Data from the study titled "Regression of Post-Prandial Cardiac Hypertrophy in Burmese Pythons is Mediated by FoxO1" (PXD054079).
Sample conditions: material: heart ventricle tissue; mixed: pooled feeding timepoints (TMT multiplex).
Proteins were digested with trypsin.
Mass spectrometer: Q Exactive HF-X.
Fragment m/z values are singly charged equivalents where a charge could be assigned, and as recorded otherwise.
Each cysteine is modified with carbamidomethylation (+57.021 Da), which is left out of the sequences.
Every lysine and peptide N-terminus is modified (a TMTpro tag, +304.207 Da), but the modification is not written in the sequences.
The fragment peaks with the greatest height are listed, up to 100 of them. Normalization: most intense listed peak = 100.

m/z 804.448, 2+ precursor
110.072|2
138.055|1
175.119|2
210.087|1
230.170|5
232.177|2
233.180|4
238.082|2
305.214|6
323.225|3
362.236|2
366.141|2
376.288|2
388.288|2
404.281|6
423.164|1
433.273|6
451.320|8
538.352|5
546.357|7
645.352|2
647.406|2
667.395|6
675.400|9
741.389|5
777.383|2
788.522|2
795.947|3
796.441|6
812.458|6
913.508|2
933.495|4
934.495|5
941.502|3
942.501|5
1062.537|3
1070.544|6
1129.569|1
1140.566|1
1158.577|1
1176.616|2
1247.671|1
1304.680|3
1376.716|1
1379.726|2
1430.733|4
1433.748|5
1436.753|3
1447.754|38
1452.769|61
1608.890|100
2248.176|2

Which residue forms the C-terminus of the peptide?
Lysine, written K.

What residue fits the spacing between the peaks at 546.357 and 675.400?
The interval measures 129.043 and matches glutamate (E), residue mass 129.043.

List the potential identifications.
- GALEHEESK [very high]

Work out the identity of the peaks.
Imm-H (110.07) | tag ion (305.21) | b1 (362.24) | b2 (433.27) | y1 (451.32) | y2 (538.35) | b3 (546.36) | a4 (647.41) | y3 (667.40) | b4 (675.40) | y4 (796.44) | b5 (812.46) | a6 (913.51) | y5 (933.50) | b6 (941.50) | y6 (1062.54) | b7 (1070.54)

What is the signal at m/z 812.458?
m/z 812.458: b5, the first 5 residues (GALEH), charge 1+.